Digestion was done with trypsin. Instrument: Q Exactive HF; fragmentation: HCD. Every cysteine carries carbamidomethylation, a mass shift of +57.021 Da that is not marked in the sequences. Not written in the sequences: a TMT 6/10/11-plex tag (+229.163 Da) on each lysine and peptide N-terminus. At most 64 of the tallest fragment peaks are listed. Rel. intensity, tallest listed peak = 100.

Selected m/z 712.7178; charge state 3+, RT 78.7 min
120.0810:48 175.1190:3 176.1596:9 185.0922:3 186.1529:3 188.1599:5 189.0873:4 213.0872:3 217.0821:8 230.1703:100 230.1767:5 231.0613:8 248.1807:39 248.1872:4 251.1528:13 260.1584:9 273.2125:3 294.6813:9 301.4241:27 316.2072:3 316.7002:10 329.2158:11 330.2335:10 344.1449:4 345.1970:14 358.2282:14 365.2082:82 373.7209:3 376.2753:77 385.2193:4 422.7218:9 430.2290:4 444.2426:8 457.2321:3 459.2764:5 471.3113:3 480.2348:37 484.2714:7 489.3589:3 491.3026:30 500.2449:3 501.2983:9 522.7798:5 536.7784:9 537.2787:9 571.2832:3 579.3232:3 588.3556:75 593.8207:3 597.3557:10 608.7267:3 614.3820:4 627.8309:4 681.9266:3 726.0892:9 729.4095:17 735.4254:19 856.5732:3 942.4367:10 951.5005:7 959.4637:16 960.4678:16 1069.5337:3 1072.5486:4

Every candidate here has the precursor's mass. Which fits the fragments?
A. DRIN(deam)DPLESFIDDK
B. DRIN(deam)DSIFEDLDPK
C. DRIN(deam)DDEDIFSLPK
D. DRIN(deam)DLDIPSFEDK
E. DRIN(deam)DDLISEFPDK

E
Matching b and y ions: 9 for A, 11 for B, 10 for C, 12 for D and 17 for E.

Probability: 90%
Fragment matches: {"y(1)": 376.2753, "y(2)": 491.3026, "y(3)": 588.3556, "y(3)++": 294.6813, "y(4)": 735.4254, "y(6)": 951.5005, "b(1)": 345.1970, "b(2)": 501.2983, "b(2)++": 251.1528, "b(3)": 614.3820, "b(4)": 729.4095, "b(4)++": 365.2082, "b(5)++": 422.7218, "b(6)": 959.4637, "b(6)++": 480.2348, "b(7)": 1072.5486, "b(7)++": 536.7784, "b(2)-NH3": 484.2714, "b(3)-NH3": 597.3557, "b(6)-NH3": 942.4367, "b(9)-H2O++": 627.8309, "internal PD-CO": 185.0922, "internal SE-CO": 189.0873, "internal PD": 213.0872, "internal SE": 217.0821, "internal N(deam)D": 231.0613, "internal IN(deam)D": 344.1449, "internal RIN(deam)": 385.2193, "internal DDLI": 457.2321, "internal RIN(deam)D": 500.2449, "Imm-F": 120.0810, "cleaved tag": 230.1703, "b(7)++ isotope": 537.2787, "b(6) isotope": 960.4678}